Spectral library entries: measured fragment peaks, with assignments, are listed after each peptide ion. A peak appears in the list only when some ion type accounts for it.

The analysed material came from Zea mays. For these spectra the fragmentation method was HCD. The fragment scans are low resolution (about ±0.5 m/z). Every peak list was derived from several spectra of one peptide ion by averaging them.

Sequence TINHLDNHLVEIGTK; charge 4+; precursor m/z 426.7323
147.1	51	y1
187.2	100	a2
197.1	25	b2-H2O
215.2	23	b2
248.2	24	y2
305.3	51	y3
400.4	23	y4-H2O
418.4	46	y4
459.5	29	y12 3+
473.4	23	b8 2+
547.4	28	y5
646.5	64	y6
647.4	24	y6 iso1
759.6	27	y7
Assignment confidence: 99%

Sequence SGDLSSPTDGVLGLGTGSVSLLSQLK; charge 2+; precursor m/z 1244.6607
147.2	9	y1
458.4	12	y4-NH3
460.4	10	b5
529.3	27	b6-H2O
588.4	31	y5
701.5	18	y6
788.6	44	y7
789.6	18	y7 iso1
885.6	8	b20-H2O 2+
887.7	11	y8
998.6	17	b11-H2O
1031.7	40	y10
1032.7	16	y10 iso1
1189.8	100	y12
1190.8	53	y12 iso1
1302.9	25	y13
1359.9	90	y14
1360.9	55	y14 iso1
1473.0	66	y15
1474.0	47	y15 iso1
1629.1	22	y17
1630.1	17	y17 iso1
1942.0	11	y20
Assignment confidence: 99%